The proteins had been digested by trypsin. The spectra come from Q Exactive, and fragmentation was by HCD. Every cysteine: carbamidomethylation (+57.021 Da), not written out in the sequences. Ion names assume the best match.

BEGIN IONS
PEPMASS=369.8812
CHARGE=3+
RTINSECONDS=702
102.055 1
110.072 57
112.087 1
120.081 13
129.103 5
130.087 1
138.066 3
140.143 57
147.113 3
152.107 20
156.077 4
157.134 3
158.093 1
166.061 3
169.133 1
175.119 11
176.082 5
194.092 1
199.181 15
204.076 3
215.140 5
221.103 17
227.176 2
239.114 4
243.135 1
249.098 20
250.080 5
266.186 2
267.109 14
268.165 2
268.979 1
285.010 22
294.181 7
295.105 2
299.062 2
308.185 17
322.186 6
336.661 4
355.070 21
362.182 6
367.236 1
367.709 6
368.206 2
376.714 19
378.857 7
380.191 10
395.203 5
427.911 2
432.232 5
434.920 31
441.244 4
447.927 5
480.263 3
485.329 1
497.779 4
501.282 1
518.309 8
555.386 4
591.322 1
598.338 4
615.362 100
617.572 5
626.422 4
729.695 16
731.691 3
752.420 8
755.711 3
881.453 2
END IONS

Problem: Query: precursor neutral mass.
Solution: In daltons, 1106.622, from (m/z − 1.00728) × 3.

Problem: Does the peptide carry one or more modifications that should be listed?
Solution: Yes. Modification entry: crotonylation on K6.

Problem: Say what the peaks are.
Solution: y1+ at 175.119, y2+ at 322.186, y3+ at 518.309, y4+ at 615.362, y4++ at 308.185, y5+ at 752.420, y5++ at 376.714, y7++ at 497.779, b2+ at 227.176, y1-NH3+ at 158.093, y3-NH3+ at 501.282, y4-NH3+ at 598.338, y6-H2O++ at 432.232, a2+ at 199.181, internal-LE-CO at 215.140, internal-EH-CO at 239.114, internal-LE at 243.135, internal-EH-H2O at 249.098, internal-PK[Crotonyl]-CO at 266.186, internal-EH at 267.109, internal-PK[Crotonyl] at 294.181, internal-LEH-H2O at 362.182, internal-LEH at 380.191, imm(E) at 102.055, imm(H) at 110.072, imm(R-NH3) at 112.087, imm(F) at 120.081

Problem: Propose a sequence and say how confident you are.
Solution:
- LLEHPK[Crotonyl]FR (confidence 99%)

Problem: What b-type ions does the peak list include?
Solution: b2.

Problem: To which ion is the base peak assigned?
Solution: Ion: y4+. m/z: 615.362. Corresponds to the last 4 residues (PKFR), charge 1+.